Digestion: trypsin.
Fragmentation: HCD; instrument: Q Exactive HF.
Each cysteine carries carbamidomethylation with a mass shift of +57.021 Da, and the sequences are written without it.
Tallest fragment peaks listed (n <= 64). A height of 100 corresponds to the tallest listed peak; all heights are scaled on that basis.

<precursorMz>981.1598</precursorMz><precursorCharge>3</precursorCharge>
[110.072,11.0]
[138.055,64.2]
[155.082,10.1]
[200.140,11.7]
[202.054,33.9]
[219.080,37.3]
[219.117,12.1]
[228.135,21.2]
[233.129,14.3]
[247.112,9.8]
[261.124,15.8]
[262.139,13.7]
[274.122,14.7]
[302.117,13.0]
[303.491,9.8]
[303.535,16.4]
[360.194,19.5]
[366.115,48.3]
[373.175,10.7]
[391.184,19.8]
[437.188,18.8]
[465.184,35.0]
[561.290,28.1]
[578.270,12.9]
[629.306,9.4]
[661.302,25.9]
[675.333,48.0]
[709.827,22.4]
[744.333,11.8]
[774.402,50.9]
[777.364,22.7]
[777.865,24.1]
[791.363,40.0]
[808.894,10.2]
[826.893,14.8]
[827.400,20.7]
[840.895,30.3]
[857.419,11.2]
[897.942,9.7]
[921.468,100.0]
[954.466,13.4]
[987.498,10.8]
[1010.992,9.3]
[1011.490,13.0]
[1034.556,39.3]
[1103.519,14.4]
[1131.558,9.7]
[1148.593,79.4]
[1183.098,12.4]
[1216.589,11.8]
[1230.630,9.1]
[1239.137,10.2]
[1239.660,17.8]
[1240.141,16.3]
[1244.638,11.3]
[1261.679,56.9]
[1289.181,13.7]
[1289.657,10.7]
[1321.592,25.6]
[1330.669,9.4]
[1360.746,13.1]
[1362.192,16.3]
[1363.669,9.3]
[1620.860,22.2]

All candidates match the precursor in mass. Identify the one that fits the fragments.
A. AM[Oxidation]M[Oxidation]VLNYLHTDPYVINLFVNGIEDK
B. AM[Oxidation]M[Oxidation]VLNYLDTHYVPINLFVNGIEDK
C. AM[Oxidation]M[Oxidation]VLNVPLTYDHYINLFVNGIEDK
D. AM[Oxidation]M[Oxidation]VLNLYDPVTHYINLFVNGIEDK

A fits best. Per candidate, the matched b and y ions number 25 for A, 22 for B, 18 for C and 19 for D.

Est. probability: 0.99
What each peak is: immonium H = 110.072 | b2-CH4SO = 155.082 | int LN-CO = 200.140 | b2 = 219.080 | int M[Oxidation]V-CO = 219.117 | int LN = 228.135 | int PY-CO = 233.129 | int M[Oxidation]V = 247.112 | int PY = 261.124 | y2 = 262.139 | b3-CH4SO = 302.117 | int M[Oxidation]VL = 360.194 | b3 = 366.115 | y3-H2O = 373.175 | y3 = 391.184 | a4 = 437.188 | b4 = 465.184 | y5 = 561.290 | b5 = 578.270 | b11^2+ = 661.302 | y6 = 675.333 | b12^2+ = 709.827 | y7 = 774.402 | b13^2+ = 791.363 | b14^2+ = 840.895 | y8 = 921.468 | b16^2+ = 954.466 | y17^2+ = 987.498 | b17^2+ = 1010.992 | b17^2+ M+1 = 1011.490 | y9 = 1034.556 | y10-NH3 = 1131.558 | y10 = 1148.593 | y21-NH3^2+ = 1230.630 | y21^2+ = 1239.137 | y11-NH3 = 1244.638 | y11 = 1261.679 | b11 = 1321.592 | y12 = 1360.746 | y23^2+ = 1362.192 | y14 = 1620.860